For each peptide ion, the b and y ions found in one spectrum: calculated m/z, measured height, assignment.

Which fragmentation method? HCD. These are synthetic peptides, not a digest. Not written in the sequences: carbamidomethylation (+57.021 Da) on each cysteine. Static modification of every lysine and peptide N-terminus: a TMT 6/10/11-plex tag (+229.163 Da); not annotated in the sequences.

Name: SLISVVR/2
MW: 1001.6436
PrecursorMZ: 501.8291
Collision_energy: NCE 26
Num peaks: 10
175.1190 100 y1+
317.2022 11 b1+
430.2863 14 b2+
460.2878 7 y4+
543.3704 18 b3+
573.3719 11 y5+
630.4024 32 b4+
686.4559 14 y6+
729.4708 68 b5+
828.5392 75 b6+

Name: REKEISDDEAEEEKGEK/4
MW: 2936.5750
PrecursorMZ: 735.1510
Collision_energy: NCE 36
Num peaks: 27
376.2757 33 y1+
460.3025 33 y4++
501.3109 40 b4++
515.3139 7 b2+
524.8238 33 y5++
557.8528 7 b5++
562.3398 27 y3+
589.3451 27 y6++
601.3689 7 b6++
653.8664 7 y7++
658.8824 93 b7++
689.3849 33 y8++
716.3958 100 b8++
753.9062 53 y9++
780.9171 20 b9++
792.7548 7 b14+++
808.4301 13 y15+++
811.4197 47 y10++
816.4357 13 b10++
851.4443 7 y16+++
854.7761 13 b16+++
868.9332 7 y11++
880.9570 20 b11++
912.4492 13 y12++
945.4783 13 b12++
968.9912 13 y13++
1009.9996 13 b13++

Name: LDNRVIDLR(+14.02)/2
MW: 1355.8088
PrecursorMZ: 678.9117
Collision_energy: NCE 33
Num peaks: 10
189.1346 8 y1+
302.2187 100 y2+
450.2747 8 y7++
458.2812 5 b2+
528.3060 2 b7++
629.3981 1 y5+
728.4252 1 b4+
899.5421 2 y7+
1055.6046 36 b7+
1168.6887 1 b8+

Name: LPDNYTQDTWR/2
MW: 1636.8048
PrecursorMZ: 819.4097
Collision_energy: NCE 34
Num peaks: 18
175.1190 28 y1+
343.2543 94 b1+
361.1983 9 y2+
462.2459 51 y3+
555.3340 30 b3+
577.2729 4 y4+
648.2862 7 y10++
669.3769 7 b4+
705.3315 4 y5+
806.3792 5 y6+
832.4402 5 b5+
933.4879 6 b6+
969.4424 6 y7+
1083.4854 39 y8+
1176.5735 22 b8+
1198.5123 8 y9+
1295.5651 100 y10+
1463.7004 4 b10+

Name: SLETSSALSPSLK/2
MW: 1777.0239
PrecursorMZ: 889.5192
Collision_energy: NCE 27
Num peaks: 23
317.2022 18 b1+
376.2757 45 y1+
430.2863 20 b2+
489.3598 13 y2+
559.3289 45 b3+
576.3918 4 y3+
660.3766 23 b4+
673.4446 100 y4+
747.4086 20 b5+
760.4766 67 y5+
834.4406 21 b6+
873.5607 32 y6+
905.4777 41 b7+
944.5978 19 y7+
1018.5618 59 b8+
1031.6299 21 y8+
1105.5939 68 b9+
1118.6619 20 y9+
1219.7096 32 y10+
1289.6786 8 b11+
1348.7521 16 y11+
1402.7627 13 b12+
1461.8362 10 y12+

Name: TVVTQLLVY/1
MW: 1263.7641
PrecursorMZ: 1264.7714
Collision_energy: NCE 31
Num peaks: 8
331.2179 13 b1+
430.2863 30 b2+
529.3547 41 b3+
630.4024 27 b4+
758.4610 74 b5+
871.5450 100 b6+
984.6291 88 b7+
1083.6975 41 b8+

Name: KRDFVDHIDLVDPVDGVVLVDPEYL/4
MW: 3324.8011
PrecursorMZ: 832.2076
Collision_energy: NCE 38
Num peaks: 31
132.1019 4 y1+
295.1652 23 y2+
407.2448 3 b6+++
429.7817 2 b3++
452.9311 3 b7+++
490.6258 4 b8+++
521.2606 18 y4+
528.9681 52 b9+++
566.6628 16 b10+++
599.6856 9 b11+++
610.3636 26 b6++
636.2875 4 y5+
638.0280 84 b12+++
670.3788 16 b13+++
678.8931 17 b7++
703.4017 8 b14+++
735.4351 7 b8++
741.7440 15 b15+++
760.7512 46 b16+++
792.9485 40 b9++
793.7739 4 b17+++
849.4906 17 b10++
858.5562 5 b3+
899.0248 24 b11++
956.5383 100 b12++
1103.5983 2 y10+
1112.1123 9 b15++
1140.6230 16 b16++
1190.1572 7 b17++
1219.7200 8 b6+
1239.6915 2 b18++

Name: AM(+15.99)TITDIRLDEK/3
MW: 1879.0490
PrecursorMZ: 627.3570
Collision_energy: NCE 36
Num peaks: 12
253.1628 2 y2++
301.2073 3 b1+
376.2757 3 y1+
445.2689 1 y5++
501.8109 100 y6++
505.3183 7 y2+
549.2904 1 b3+
620.3453 3 y3+
666.3903 4 y9++
716.9141 1 y10++
733.4293 3 y4+
878.4491 6 b6+

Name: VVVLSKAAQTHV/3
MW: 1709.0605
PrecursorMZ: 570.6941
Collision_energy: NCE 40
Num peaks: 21
255.1452 60 y2+
329.2386 35 b1+
356.1928 11 y3+
428.3070 37 b2+
484.2514 2 y4+
527.3754 44 b3+
535.8114 2 y8++
542.8784 56 b6++
555.2885 2 y5+
578.3969 67 b7++
592.3535 2 y9++
613.9155 89 b8++
626.3256 2 y6+
640.4595 15 b4+
641.8876 2 y10++
677.9448 100 b9++
691.4219 3 y11++
727.4915 5 b5+
728.4686 42 b10++
1183.6996 1 y9+
1282.7681 2 y10+